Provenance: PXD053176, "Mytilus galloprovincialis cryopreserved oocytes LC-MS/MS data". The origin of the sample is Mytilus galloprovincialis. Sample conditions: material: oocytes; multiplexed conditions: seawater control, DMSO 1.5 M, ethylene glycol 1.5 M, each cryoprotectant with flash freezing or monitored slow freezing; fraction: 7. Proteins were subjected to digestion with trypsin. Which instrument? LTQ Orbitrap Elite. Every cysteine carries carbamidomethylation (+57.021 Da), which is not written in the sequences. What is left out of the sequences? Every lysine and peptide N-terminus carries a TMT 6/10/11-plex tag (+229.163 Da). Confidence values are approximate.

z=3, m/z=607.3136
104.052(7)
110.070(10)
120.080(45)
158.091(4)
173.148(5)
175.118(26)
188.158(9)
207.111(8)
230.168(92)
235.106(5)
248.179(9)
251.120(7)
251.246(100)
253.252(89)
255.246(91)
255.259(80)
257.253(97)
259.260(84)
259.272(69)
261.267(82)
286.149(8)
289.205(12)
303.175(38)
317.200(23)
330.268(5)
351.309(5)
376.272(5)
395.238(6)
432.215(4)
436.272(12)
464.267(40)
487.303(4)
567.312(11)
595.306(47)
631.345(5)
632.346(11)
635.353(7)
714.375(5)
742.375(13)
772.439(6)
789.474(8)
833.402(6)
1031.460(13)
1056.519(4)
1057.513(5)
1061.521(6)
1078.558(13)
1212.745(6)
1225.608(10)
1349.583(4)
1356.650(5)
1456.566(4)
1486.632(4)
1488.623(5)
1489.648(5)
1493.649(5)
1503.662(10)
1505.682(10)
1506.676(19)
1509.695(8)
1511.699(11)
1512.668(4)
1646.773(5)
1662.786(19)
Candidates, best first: {"SFMFSSDKEQR": "near certain, 99%"}
Mass error: -8.3 ppm
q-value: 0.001
Precursor neutral mass: 1818.919 Da
Specificity: one end was not made by the enzyme
Marked peaks: 175.118 y1, 303.175 y2, 432.215 y3, 789.474 y4, 395.238 y4++, 1078.558 y7, 317.200 b1, 464.267 b2, 595.306 b3, 742.375 b4, 1031.460 b7, 158.091 y1-NH3, 286.149 y2-NH3, 772.439 y4-NH3, 1061.521 y7-NH3, 289.205 a1, 436.272 a2, 567.312 a3, 714.375 a4, 104.052 imm M, 120.080 imm F, 230.168 tag ion